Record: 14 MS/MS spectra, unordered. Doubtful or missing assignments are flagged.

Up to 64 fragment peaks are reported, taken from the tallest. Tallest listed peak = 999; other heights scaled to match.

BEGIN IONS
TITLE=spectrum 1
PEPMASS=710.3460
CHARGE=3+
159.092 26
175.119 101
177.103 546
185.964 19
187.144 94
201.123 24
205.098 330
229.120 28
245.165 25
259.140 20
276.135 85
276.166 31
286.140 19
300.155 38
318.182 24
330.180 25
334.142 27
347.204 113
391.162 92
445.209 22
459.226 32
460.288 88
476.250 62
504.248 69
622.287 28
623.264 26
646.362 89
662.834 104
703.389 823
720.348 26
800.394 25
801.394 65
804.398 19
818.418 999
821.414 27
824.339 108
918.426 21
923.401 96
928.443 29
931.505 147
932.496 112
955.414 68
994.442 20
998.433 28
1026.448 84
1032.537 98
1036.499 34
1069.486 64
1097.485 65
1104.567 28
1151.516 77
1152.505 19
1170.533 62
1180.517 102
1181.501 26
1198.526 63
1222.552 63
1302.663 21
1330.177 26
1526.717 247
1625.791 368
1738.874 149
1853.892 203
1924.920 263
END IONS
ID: not identified
Precursor neutral mass: 2128.016 Da

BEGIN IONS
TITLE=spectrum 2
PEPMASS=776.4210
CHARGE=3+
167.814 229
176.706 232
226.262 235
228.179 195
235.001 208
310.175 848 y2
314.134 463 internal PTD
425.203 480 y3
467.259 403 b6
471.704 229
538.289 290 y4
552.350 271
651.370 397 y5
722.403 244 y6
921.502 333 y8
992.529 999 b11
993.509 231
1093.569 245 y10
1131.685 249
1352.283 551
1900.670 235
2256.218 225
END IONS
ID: GAGPALLPTDVLETAAQALIDYK
Certainty: 0.90
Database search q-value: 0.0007 | Precursor neutral mass: 2326.241 Da | Termini: one end was not made by the enzyme | Residues the ladder does not order: G1-L6, L7-V11, L12-E13, T14-A15, A16-Q17, Y22-K23

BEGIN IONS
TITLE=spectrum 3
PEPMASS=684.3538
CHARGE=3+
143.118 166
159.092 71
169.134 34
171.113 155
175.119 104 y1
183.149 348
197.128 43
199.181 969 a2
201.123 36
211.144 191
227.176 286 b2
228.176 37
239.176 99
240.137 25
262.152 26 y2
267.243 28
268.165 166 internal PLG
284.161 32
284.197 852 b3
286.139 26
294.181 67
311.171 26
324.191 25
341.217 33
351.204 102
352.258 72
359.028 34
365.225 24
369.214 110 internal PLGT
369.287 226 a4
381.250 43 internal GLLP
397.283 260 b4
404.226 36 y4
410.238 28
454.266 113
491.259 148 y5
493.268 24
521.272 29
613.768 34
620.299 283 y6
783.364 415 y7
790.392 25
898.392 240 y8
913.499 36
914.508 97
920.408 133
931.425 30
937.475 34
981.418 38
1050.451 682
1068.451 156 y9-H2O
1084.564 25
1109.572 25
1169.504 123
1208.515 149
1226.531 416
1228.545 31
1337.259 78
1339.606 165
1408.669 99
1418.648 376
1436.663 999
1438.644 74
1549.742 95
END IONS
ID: IIGLLPLGTSM[Carbamidomethyl]DYESAASR
Certainty: 0.55
Other candidates: [Carbamidomethyl]-IIGLLPLGTSMDYESAASR (0.10)
Same sequence; the site is what is uncertain.
Precursor neutral mass: 2050.040 Da

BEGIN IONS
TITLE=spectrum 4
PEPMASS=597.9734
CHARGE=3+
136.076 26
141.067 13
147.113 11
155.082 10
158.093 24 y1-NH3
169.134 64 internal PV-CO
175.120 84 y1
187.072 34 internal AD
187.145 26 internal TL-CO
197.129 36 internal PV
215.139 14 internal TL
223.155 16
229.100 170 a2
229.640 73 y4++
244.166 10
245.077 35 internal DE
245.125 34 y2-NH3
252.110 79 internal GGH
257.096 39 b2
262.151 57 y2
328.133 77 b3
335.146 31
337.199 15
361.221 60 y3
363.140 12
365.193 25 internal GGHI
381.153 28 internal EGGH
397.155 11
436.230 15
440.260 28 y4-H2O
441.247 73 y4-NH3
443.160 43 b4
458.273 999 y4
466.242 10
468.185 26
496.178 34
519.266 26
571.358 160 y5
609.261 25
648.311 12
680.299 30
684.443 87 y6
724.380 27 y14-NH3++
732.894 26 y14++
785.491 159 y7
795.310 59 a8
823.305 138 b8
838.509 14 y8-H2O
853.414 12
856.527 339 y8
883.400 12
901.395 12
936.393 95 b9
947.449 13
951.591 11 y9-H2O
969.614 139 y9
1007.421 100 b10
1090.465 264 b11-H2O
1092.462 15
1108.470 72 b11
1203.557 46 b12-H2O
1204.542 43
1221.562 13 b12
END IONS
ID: C[Pyro-carbamidomethyl]LADEGGHIATLLPVSR
Certainty: 0.75
Precursor neutral mass: 1790.898 Da

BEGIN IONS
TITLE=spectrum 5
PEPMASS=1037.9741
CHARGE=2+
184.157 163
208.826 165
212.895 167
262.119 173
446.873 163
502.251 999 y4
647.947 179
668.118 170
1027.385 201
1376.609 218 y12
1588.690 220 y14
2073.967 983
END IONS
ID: VAIDSPDKTDEEANSPEEK via the M+1 peak
Certainty: 0.60
Precursor neutral mass: 2073.934 Da (M+1 peak)

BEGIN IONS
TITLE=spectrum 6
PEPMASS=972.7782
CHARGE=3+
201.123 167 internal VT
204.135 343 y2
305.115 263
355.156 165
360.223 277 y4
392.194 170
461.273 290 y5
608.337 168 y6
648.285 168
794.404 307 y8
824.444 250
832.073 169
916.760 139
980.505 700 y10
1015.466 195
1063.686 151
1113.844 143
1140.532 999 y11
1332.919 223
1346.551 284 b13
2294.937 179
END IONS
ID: GAGAYGYFEVTDDISDIC[Carbamidomethyl]SVDAFTGVGK via the M+2 peak
Certainty: 0.90
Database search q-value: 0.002 | Precursor neutral mass: 2915.313 Da (M+2 peak) | Residues the ladder does not order: G1-D13, I14-I17, S19-V20, D21-A22, G25-V26, G27-K28

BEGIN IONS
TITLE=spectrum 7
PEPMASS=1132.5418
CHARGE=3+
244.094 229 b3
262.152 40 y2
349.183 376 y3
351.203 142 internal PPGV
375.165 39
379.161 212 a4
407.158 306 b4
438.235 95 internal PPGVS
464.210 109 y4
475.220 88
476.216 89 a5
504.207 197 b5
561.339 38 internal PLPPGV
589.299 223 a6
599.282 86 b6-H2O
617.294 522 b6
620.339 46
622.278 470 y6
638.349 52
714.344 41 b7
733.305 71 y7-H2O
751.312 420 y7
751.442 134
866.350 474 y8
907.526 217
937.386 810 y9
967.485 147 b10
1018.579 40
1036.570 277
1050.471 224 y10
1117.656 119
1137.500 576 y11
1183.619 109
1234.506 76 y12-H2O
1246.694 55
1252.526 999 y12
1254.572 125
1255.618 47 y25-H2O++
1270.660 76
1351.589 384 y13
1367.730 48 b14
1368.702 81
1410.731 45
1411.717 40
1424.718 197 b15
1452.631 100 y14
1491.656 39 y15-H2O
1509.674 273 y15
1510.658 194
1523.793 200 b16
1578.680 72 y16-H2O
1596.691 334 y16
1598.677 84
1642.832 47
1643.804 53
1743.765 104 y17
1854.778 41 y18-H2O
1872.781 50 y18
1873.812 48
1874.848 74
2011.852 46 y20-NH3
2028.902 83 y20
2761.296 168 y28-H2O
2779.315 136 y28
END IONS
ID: N[Deamidated]GAYPLPPGVSSILGVEFSGTVDSLADEGTDSSR
Certainty: 0.95
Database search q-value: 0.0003 | Precursor neutral mass: 3394.604 Da | Residues the ladder does not order: N1-A3, P8-V10, S11-L14, G29-T30, S33-R34

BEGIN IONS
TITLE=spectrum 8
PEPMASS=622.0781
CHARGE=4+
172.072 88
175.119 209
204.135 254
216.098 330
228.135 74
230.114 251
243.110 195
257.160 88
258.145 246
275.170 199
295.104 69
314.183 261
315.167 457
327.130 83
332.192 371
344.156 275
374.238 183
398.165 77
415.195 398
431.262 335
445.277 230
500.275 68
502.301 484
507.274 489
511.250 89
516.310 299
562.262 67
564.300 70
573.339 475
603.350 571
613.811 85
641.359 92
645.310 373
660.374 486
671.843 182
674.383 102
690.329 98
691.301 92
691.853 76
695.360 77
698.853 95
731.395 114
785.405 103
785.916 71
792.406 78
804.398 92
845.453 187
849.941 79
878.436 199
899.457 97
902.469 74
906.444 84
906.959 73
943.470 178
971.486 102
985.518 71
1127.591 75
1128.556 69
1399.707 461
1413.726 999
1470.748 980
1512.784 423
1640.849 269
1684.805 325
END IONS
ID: no confident match
Precursor neutral mass: 2484.283 Da

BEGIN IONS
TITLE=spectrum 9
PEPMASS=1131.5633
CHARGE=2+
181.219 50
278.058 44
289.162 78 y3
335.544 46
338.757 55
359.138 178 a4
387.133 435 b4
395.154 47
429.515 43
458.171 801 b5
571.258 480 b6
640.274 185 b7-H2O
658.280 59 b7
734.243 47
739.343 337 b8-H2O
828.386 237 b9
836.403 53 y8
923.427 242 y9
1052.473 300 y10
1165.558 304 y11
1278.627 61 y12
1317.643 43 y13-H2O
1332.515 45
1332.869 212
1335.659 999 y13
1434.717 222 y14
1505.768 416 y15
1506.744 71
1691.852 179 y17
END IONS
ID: C[Pyro-carbamidomethyl]SGVALSVAVGLLESSFQNAGGR
Certainty: 0.70
Precursor neutral mass: 2261.112 Da

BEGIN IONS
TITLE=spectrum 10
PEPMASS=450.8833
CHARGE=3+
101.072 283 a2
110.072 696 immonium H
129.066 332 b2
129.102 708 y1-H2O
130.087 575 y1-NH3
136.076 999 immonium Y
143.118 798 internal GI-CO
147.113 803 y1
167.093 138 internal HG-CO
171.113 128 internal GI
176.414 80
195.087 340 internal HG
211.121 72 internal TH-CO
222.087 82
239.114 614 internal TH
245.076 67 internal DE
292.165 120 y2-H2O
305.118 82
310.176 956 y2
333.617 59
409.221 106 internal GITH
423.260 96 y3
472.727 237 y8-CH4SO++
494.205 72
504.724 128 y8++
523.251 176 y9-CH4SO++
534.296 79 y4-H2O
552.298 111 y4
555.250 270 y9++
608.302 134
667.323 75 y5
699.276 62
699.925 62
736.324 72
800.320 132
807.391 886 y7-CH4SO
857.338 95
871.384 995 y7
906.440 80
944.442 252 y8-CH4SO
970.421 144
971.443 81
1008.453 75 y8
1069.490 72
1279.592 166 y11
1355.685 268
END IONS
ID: AGITHGM[Oxidation]DELYK
Certainty: 0.99
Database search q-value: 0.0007 | Precursor neutral mass: 1349.628 Da | Termini: one end was not made by the enzyme | Residues the ladder does not order: G6-M7

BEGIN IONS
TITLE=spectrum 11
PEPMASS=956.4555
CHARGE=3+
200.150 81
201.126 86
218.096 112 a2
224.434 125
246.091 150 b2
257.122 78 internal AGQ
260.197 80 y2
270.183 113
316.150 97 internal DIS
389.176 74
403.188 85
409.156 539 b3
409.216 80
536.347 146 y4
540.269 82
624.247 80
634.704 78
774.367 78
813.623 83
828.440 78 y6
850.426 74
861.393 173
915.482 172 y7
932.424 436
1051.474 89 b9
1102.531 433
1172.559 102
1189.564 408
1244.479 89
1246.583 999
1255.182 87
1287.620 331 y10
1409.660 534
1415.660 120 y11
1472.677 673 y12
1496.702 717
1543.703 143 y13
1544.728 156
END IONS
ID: NMYVDISEVAAEAGQDEQSYEYLLK via the M+2 peak
Certainty: 0.90
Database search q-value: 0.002 | Precursor neutral mass: 2866.345 Da (M+2 peak) | Residues the ladder does not order: N1-M2, V4-V9, A10-E12, D16-Q18, Y20-E21, Y22-L23, L24-K25

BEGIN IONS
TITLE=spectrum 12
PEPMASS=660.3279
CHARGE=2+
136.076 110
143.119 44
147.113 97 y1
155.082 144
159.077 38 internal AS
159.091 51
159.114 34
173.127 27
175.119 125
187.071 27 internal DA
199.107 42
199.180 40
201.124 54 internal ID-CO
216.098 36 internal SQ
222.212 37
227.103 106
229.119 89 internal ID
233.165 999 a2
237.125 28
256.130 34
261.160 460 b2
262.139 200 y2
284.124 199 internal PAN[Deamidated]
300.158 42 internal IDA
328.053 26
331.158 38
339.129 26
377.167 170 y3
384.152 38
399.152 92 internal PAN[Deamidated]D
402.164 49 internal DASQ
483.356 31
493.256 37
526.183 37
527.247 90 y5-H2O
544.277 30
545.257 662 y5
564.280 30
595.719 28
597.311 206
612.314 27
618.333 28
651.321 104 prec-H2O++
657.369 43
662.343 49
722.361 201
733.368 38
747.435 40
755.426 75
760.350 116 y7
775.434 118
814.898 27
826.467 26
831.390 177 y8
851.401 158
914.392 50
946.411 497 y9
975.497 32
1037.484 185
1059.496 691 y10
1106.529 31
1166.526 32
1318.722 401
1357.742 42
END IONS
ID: FIIDASQPAN[Deamidated]DK
Certainty: 0.99
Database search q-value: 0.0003 | Precursor neutral mass: 1318.641 Da | Residues the ladder does not order: F1-I2, S6-Q7, P8-A9

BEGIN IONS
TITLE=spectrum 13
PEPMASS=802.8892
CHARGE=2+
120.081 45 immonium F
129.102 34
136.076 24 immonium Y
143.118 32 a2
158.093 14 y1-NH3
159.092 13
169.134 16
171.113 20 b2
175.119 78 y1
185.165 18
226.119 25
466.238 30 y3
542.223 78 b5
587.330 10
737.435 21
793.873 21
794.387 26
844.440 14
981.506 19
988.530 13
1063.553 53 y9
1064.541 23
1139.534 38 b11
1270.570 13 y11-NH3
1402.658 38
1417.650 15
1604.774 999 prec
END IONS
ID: AVFSDAGLQVEQYR with a sodium ion in place of a proton (+21.982 Da); the site is not settled
Certainty: 0.40
Precursor neutral mass: 1603.764 Da

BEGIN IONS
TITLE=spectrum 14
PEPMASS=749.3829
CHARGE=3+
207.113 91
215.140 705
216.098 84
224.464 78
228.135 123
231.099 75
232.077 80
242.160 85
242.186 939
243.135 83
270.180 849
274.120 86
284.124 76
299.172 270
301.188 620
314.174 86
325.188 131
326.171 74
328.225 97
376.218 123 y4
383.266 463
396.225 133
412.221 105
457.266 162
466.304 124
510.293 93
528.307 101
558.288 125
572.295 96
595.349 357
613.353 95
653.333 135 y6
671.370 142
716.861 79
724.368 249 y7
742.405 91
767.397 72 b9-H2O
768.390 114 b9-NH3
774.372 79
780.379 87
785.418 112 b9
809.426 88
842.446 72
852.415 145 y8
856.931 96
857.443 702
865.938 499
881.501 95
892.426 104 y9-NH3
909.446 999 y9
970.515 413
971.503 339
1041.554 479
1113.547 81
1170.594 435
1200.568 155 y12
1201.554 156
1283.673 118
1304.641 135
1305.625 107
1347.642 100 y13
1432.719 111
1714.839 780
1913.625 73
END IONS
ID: VINTASAAGLFGSFGQANYSAAK via the M+1 peak
Certainty: 0.90
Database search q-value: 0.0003 | Precursor neutral mass: 2245.127 Da (M+1 peak) | Residues the ladder does not order: V1-G9, G12-F14, N18-Y19, S20-K23

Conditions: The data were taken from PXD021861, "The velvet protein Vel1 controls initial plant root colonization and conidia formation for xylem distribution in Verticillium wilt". Sample organism: Verticillium dahliae JR2. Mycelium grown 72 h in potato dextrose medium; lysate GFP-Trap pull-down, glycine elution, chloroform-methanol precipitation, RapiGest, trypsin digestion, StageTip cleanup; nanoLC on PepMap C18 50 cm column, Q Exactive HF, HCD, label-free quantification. The protease here was trypsin. The measurements were made on Q Exactive HF. Fragment m/z values are singly charged equivalents where a charge could be assigned, and as recorded otherwise.